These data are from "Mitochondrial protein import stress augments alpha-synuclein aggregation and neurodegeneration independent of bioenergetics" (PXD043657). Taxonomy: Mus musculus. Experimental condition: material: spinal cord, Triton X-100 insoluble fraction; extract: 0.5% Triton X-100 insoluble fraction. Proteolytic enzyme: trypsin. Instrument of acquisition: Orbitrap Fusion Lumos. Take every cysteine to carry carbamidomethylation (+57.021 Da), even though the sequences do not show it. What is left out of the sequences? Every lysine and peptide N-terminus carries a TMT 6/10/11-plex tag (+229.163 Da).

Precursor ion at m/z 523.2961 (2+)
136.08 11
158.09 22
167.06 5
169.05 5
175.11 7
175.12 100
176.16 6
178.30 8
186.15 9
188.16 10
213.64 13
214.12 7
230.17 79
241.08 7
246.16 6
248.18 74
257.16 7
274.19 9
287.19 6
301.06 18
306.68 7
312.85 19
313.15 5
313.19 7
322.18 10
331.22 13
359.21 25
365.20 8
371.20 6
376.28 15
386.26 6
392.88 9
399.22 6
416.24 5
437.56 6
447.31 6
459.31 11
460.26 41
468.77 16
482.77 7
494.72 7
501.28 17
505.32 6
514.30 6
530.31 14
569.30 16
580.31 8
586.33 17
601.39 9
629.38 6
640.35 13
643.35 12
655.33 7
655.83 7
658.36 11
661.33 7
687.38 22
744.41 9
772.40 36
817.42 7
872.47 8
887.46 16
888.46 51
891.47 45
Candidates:
  ETPTNVR: 0.95
Modified residues: only the fixed ones | Backbone bonds with an ion: 5 of 6 | From protein: Protein spire homolog 1 (Spire1, Q52KF3) | Residues: 369-375 | Protein's organism: Mus musculus | Order not fixed by the main ion series: P3-T4
Interpreted peaks:
175.12  y1 +R
274.19  y2 +V
586.33  y5 +PTN
687.38  y6 +T
359.21  b1 +E
460.26  b2 +T
658.36  b4 +PT
772.40  b5 +N
158.09  y1-NH3
257.16  y2-NH3
371.20  y3-NH3
569.30  y5-NH3
640.35  b4-H2O
331.22  a1
744.41  a5
514.30  p-H2O++
313.15  internal PTN
230.17  cleaved tag